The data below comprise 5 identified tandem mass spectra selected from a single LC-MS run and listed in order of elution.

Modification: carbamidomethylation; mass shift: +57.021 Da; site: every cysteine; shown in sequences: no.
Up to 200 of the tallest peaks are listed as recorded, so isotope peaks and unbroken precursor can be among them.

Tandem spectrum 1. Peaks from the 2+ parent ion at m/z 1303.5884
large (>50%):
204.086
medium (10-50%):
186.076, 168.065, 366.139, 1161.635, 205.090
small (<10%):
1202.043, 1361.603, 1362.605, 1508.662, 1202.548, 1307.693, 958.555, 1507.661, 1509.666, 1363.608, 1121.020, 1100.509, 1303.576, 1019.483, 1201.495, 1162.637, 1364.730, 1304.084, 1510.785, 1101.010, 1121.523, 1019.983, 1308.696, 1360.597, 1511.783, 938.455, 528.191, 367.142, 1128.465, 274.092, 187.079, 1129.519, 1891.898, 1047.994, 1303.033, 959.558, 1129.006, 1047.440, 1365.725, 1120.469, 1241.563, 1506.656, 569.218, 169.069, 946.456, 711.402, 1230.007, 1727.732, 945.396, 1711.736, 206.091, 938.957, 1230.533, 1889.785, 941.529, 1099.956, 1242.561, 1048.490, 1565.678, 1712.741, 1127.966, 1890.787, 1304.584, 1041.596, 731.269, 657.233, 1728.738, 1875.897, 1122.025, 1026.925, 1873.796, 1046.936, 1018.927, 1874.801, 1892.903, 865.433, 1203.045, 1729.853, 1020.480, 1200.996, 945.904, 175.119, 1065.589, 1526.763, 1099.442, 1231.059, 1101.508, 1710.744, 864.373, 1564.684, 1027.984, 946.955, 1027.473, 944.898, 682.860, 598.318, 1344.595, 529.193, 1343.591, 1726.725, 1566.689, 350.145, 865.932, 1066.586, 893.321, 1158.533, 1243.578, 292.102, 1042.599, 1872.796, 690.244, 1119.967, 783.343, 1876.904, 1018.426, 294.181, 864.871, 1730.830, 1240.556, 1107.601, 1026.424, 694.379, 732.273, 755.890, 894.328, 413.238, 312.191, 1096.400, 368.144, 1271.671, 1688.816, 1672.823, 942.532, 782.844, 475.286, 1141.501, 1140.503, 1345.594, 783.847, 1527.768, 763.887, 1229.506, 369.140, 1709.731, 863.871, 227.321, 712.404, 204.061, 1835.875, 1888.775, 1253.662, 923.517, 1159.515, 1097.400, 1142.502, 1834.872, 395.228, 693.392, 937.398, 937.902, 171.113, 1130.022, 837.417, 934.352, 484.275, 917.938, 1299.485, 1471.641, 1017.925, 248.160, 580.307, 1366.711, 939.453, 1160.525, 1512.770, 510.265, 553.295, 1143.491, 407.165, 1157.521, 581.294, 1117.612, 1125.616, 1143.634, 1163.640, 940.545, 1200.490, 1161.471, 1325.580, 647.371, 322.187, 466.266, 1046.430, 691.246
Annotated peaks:
- 168.065: HexNAc-2H2O oxonium
- 169.069: HexNAc-2H2O oxonium isotope
- 186.076: HexNAc-H2O oxonium
- 187.079: HexNAc-H2O oxonium isotope
- 204.086: HexNAc oxonium
- 205.090: HexNAc oxonium isotope
- 206.091: HexNAc oxonium 2nd isotope
- 294.181: internal PLT-H2O
- 312.191: internal PLT
- 366.139: HexHexNAc oxonium
- 367.142: HexHexNAc oxonium isotope
- 368.144: HexHexNAc oxonium 2nd isotope
- 528.191: Hex2HexNAc oxonium
- 529.193: Hex2HexNAc oxonium isotope
- 598.318: b6
- 682.860: Y2^2
- 711.402: b7
- 712.404: b7 isotope
- 958.555: Y0
- 959.558: Y0 isotope
- 1161.635: Y1
- 1162.637: Y1 isotope
- 1163.640: Y1 2nd isotope
- 1307.693: Y1+Fuc
- 1308.696: Y1+Fuc isotope
- 1364.730: Y2
- 1365.725: Y2 isotope
- 1510.785: Y2+Fuc
- 1511.783: Y2+Fuc isotope
- 1526.763: Y3
- 1527.768: Y3 isotope
Peptide: TPLTANITK, glycosylated (about 1648 Da of glycan, composition uncertain) (90%)
Precursor neutral mass: 2605.162 Da

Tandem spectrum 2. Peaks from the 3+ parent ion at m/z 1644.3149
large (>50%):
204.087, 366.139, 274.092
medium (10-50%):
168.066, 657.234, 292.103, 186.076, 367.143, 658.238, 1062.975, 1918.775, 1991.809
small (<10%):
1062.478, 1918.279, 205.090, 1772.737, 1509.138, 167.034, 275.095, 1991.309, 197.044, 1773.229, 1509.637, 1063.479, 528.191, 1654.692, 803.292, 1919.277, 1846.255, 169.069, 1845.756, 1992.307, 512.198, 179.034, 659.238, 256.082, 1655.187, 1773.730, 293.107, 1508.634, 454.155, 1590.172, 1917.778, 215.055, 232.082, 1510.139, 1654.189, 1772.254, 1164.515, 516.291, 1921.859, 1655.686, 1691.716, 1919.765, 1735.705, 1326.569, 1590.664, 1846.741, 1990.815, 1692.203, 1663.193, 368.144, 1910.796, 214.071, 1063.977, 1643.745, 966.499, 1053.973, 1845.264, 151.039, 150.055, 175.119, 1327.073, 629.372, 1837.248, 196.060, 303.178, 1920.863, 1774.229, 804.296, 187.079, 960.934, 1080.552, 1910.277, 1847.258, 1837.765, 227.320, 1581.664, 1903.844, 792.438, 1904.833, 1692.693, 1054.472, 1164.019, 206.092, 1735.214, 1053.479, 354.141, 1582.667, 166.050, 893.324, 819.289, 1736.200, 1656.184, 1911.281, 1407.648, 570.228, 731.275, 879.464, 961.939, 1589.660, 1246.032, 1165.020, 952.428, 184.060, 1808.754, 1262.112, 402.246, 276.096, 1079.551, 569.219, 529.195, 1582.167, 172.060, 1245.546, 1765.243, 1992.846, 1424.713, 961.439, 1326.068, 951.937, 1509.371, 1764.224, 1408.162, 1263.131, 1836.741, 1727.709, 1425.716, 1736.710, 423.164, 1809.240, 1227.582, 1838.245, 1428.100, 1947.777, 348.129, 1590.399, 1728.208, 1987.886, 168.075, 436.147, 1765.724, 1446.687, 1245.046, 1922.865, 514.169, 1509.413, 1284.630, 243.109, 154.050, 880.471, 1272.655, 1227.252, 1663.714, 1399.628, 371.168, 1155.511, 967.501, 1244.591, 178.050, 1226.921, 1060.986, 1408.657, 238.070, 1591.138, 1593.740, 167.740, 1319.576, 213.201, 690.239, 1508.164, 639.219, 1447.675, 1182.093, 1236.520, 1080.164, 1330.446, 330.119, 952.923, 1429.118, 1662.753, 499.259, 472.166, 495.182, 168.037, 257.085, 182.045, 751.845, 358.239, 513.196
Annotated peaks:
- 168.066: HexNAc-2H2O oxonium
- 169.069: HexNAc-2H2O oxonium isotope
- 175.119: y1
- 186.076: HexNAc-H2O oxonium
- 187.079: HexNAc-H2O oxonium isotope
- 204.087: HexNAc oxonium
- 205.090: HexNAc oxonium isotope
- 206.092: HexNAc oxonium 2nd isotope
- 243.109: internal NQ
- 303.178: y2
- 354.141: b3-NH3
- 366.139: HexHexNAc oxonium
- 367.143: HexHexNAc oxonium isotope
- 368.144: HexHexNAc oxonium 2nd isotope
- 402.246: y3
- 512.198: HexHexNAcFuc oxonium
- 513.196: HexHexNAcFuc oxonium isotope
- 516.291: y4
- 528.191: Hex2HexNAc oxonium
- 529.195: Hex2HexNAc oxonium isotope
- 629.372: y5
- 792.438: y6
- 879.464: y7
- 880.471: y7 isotope
- 960.934: Y0^2
- 961.439: Y0^2 isotope
- 961.939: Y0^2 2nd isotope
- 966.499: y8
- 967.501: y8 isotope
- 1062.478: Y1^2
- 1062.975: Y1^2 isotope
- 1063.479: Y1^2 2nd isotope
- 1063.977: Y1^2 3rd isotope
- 1080.552: y9
- 1164.019: Y2^2
- 1164.515: Y2^2 isotope
- 1165.020: Y2^2 2nd isotope
- 1920.863: Y0
- 1921.859: Y0 isotope
- 1922.865: Y0 2nd isotope
Peptide: QNQCFYNSSYLNVQR carrying about 3010 Da of N-glycan of unsettled composition (90%)
Precursor neutral mass: 4929.923 Da

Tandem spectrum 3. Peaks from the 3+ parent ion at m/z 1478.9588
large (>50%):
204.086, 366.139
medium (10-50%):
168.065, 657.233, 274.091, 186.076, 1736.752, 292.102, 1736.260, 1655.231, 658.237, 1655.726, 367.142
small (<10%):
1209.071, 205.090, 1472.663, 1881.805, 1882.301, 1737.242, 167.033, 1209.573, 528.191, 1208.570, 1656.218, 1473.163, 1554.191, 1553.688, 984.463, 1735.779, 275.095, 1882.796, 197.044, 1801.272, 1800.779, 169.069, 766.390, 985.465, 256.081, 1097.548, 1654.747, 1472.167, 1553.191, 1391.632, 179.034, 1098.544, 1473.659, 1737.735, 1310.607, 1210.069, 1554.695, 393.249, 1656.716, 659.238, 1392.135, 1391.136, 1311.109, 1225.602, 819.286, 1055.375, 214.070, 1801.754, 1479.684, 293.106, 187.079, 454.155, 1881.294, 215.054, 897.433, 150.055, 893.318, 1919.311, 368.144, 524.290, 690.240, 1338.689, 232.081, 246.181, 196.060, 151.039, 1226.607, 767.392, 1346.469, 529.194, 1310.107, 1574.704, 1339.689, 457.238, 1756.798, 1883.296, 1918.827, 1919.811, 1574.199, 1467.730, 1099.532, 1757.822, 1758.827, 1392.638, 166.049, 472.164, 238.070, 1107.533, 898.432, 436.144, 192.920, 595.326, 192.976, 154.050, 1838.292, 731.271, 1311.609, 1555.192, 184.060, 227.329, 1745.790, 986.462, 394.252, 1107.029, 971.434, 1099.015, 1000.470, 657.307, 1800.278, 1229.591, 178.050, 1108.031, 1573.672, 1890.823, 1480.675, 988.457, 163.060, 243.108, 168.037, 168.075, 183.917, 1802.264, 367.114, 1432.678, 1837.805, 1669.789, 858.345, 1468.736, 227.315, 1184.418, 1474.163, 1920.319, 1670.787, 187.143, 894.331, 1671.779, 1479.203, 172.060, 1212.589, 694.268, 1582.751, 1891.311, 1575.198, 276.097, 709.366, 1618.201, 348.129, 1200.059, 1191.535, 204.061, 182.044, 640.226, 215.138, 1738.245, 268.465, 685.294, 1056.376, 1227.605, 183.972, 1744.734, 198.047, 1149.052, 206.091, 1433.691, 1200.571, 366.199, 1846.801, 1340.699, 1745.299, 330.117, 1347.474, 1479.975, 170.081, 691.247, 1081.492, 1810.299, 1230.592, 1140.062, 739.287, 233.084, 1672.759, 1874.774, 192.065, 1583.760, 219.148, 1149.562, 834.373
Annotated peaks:
- 168.065: HexNAc-2H2O oxonium
- 169.069: HexNAc-2H2O oxonium isotope
- 186.076: HexNAc-H2O oxonium
- 187.079: HexNAc-H2O oxonium isotope
- 204.086: HexNAc oxonium
- 205.090: HexNAc oxonium isotope
- 206.091: HexNAc oxonium 2nd isotope
- 243.108: internal NQ
- 246.181: y2
- 274.091: NeuAc-H2O oxonium
- 275.095: NeuAc-H2O oxonium isotope
- 276.097: NeuAc-H2O oxonium 2nd isotope
- 292.102: NeuAc oxonium
- 293.106: NeuAc oxonium isotope
- 366.139: HexHexNAc oxonium
- 367.142: HexHexNAc oxonium isotope
- 368.144: HexHexNAc oxonium 2nd isotope
- 393.249: y3
- 394.252: y3 isotope
- 457.238: b4
- 524.290: y4
- 528.191: Hex2HexNAc oxonium
- 529.194: Hex2HexNAc oxonium isotope
- 657.233: HexHexNAcNeuAc oxonium
- 658.237: HexHexNAcNeuAc oxonium isotope
- 659.238: HexHexNAcNeuAc oxonium 2nd isotope
- 766.390: y7
- 767.392: y7 isotope
- 897.433: y8
- 898.432: y8 isotope
- 984.463: y9
- 985.465: y9 isotope
- 986.462: y9 2nd isotope
- 1097.548: y10
- 1098.544: y10 isotope
- 1208.570: y11-NH3
- 1209.573: y11-NH3 isotope
- 1225.602: y11
- 1226.607: y11 isotope
- 1227.605: y11 2nd isotope
- 1310.107: Y2^2
- 1310.607: Y2^2 isotope
- 1311.109: Y2^2 2nd isotope
- 1311.609: Y2^2 3rd isotope
- 1338.689: y12
- 1339.689: y12 isotope
- 1340.699: y12 2nd isotope
- 1391.136: Y3^2
- 1391.632: Y3^2 isotope
- 1392.135: Y3^2 2nd isotope
- 1392.638: Y3^2 3rd isotope
- 1467.730: y13
- 1468.736: y13 isotope
- 1472.167: Y4^2
- 1472.663: Y4^2 isotope
- 1473.163: Y4^2 2nd isotope
- 1473.659: Y4^2 3rd isotope
- 1553.191: Y5^2
- 1553.688: Y5^2 isotope
- 1554.191: Y5^2 2nd isotope
- 1554.695: Y5^2 3rd isotope
Peptide: TLNQSSDELQLSMGNAMFVK, glycosylated (about 2222 Da of glycan, composition uncertain) (90%)
Precursor neutral mass: 4433.855 Da

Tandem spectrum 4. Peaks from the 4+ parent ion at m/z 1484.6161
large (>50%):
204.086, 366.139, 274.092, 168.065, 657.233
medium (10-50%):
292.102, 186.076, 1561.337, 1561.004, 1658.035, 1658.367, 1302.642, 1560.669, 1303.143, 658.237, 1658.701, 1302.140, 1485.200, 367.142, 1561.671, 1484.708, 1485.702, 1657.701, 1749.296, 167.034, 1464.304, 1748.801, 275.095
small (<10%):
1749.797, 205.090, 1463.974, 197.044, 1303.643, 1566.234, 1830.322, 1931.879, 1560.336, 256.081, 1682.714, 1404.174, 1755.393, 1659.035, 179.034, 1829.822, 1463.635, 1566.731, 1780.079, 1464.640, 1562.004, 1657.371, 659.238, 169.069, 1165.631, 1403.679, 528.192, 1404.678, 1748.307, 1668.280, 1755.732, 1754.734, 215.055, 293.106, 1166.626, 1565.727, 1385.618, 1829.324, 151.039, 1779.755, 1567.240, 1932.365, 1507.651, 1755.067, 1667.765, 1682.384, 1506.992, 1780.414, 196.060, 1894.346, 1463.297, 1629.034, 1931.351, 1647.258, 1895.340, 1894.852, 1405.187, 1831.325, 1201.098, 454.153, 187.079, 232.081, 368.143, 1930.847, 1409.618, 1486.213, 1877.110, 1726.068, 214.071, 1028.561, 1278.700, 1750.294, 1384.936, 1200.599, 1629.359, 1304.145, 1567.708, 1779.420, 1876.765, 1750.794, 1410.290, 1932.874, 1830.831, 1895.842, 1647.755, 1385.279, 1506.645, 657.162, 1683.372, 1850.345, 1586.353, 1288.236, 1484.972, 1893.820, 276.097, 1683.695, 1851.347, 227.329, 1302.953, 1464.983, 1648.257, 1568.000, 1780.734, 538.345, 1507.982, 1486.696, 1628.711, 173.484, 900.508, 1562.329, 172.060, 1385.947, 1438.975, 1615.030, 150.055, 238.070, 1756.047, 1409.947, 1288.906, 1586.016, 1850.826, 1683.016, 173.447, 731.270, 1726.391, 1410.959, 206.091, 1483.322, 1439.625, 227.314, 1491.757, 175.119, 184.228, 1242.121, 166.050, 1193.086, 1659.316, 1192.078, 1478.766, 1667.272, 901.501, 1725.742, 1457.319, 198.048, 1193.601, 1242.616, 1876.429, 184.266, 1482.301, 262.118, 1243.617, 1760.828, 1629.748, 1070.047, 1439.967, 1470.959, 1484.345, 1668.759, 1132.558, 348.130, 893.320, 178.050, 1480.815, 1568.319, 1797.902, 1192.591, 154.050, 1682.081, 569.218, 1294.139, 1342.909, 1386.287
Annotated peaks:
- 168.065: HexNAc-2H2O oxonium
- 169.069: HexNAc-2H2O oxonium isotope
- 175.119: y1
- 186.076: HexNAc-H2O oxonium
- 187.079: HexNAc-H2O oxonium isotope
- 204.086: HexNAc oxonium
- 205.090: HexNAc oxonium isotope
- 206.091: HexNAc oxonium 2nd isotope
- 262.118: b2
- 274.092: NeuAc-H2O oxonium
- 275.095: NeuAc-H2O oxonium isotope
- 276.097: NeuAc-H2O oxonium 2nd isotope
- 292.102: NeuAc oxonium
- 293.106: NeuAc oxonium isotope
- 366.139: HexHexNAc oxonium
- 367.142: HexHexNAc oxonium isotope
- 368.143: HexHexNAc oxonium 2nd isotope
- 528.192: Hex2HexNAc oxonium
- 538.345: y4
- 657.233: HexHexNAcNeuAc oxonium
- 658.237: HexHexNAcNeuAc oxonium isotope
- 659.238: HexHexNAcNeuAc oxonium 2nd isotope
- 900.508: y7
- 1028.561: y8
- 1070.047: y18^2
- 1165.631: y9
- 1166.626: y9 isotope
- 1200.599: Y0^2
- 1201.098: Y0^2 isotope
- 1278.700: y10
- 1302.140: Y1^2
- 1302.642: Y1^2 isotope
- 1303.143: Y1^2 2nd isotope
- 1303.643: Y1^2 3rd isotope
- 1403.679: Y2^2
- 1404.174: Y2^2 isotope
- 1404.678: Y2^2 2nd isotope
- 1405.187: Y2^2 3rd isotope
- 1478.766: y12
- 1565.727: Y4^2
- 1566.234: Y4^2 isotope
- 1566.731: Y4^2 2nd isotope
- 1567.240: Y4^2 3rd isotope
Peptide: FNLTETSEAEIHQSFQHLLR, glycosylated (about 3535 Da of glycan, composition uncertain) (90%)
Precursor neutral mass: 5934.435 Da

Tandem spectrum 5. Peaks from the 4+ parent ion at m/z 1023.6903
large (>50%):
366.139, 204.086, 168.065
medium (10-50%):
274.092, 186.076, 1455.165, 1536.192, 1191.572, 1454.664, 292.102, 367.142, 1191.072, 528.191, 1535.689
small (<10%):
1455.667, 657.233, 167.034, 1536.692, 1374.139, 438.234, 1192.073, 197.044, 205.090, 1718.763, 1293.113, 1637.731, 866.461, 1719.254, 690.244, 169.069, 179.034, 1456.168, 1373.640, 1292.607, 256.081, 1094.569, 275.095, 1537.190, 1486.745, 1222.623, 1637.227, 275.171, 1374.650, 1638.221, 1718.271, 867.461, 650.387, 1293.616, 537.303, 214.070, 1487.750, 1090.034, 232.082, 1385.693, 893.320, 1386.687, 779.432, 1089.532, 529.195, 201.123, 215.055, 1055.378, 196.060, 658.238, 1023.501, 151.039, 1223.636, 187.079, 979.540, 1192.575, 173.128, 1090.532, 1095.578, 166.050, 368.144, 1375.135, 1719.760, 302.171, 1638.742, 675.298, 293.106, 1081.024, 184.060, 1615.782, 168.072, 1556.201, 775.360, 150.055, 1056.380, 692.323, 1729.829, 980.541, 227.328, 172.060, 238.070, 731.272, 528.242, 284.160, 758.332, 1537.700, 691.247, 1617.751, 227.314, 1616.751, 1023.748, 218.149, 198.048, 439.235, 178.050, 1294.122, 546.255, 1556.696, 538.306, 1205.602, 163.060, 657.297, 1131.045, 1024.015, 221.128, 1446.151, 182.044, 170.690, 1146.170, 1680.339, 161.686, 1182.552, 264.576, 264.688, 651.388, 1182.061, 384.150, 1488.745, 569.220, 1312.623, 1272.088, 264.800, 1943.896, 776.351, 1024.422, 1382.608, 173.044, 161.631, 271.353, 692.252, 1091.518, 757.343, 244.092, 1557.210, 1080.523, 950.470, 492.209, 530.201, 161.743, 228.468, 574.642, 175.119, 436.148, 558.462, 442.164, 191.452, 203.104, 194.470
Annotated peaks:
- 168.065: HexNAc-2H2O oxonium
- 169.069: HexNAc-2H2O oxonium isotope
- 173.128: a2
- 186.076: HexNAc-H2O oxonium
- 187.079: HexNAc-H2O oxonium isotope
- 201.123: b2
- 204.086: HexNAc oxonium
- 205.090: HexNAc oxonium isotope
- 244.092: internal NE
- 274.092: NeuAc-H2O oxonium
- 275.095: NeuAc-H2O oxonium isotope
- 275.171: y3
- 292.102: NeuAc oxonium
- 293.106: NeuAc oxonium isotope
- 302.171: b3
- 366.139: HexHexNAc oxonium
- 367.142: HexHexNAc oxonium isotope
- 368.144: HexHexNAc oxonium 2nd isotope
- 438.234: y4
- 439.235: y4 isotope
- 492.209: internal TFNE
- 528.191: Hex2HexNAc oxonium
- 529.195: Hex2HexNAc oxonium isotope
- 530.201: Hex2HexNAc oxonium 2nd isotope
- 537.303: y5
- 538.306: y5 isotope
- 650.387: y6
- 651.388: y6 isotope
- 657.233: HexHexNAcNeuAc oxonium
- 658.238: HexHexNAcNeuAc oxonium isotope
- 675.298: b6-NH3
- 692.323: b6
- 775.360: b7-H2O
- 779.432: y7
- 866.461: y8
- 867.461: y8 isotope
- 979.540: y9
- 980.541: y9 isotope
- 1089.532: Y0^2
- 1090.034: Y0^2 isotope
- 1090.532: Y0^2 2nd isotope
- 1094.569: y10
- 1095.578: y10 isotope
- 1191.072: Y1^2
- 1191.572: Y1^2 isotope
- 1192.073: Y1^2 2nd isotope
- 1192.575: Y1^2 3rd isotope
- 1222.623: y11
- 1223.636: y11 isotope
- 1292.607: Y2^2
- 1293.113: Y2^2 isotope
- 1293.616: Y2^2 2nd isotope
- 1294.122: Y2^2 3rd isotope
- 1373.640: Y3^2
- 1374.139: Y3^2 isotope
- 1374.650: Y3^2 2nd isotope
- 1385.693: y12
- 1386.687: y12 isotope
- 1454.664: Y4^2
- 1455.165: Y4^2 isotope
- 1455.667: Y4^2 2nd isotope
- 1456.168: Y4^2 3rd isotope
- 1486.745: y13
- 1487.750: y13 isotope
- 1488.745: y13 2nd isotope
- 1535.689: Y5^2
- 1536.192: Y5^2 isotope
- 1536.692: Y5^2 2nd isotope
- 1537.190: Y5^2 3rd isotope
- 1615.782: y14
- 1729.829: y15
Peptide: SLTFN[Glycan:HexNAc4Hex5NeuAc1]ETYQDISELVYGAK (90%)
Mods: an N-glycan of composition HexNAc4Hex5NeuAc1 on N5 | Formula: C171H267N27O87 | Mass error: +0.5 ppm | Precursor neutral mass: 4090.732 Da

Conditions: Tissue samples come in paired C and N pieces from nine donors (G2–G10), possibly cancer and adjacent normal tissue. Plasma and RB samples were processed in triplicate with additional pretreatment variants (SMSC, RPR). Experimental condition: material: plasma. The peptides result from digestion with trypsin. Fragmentation by HCD.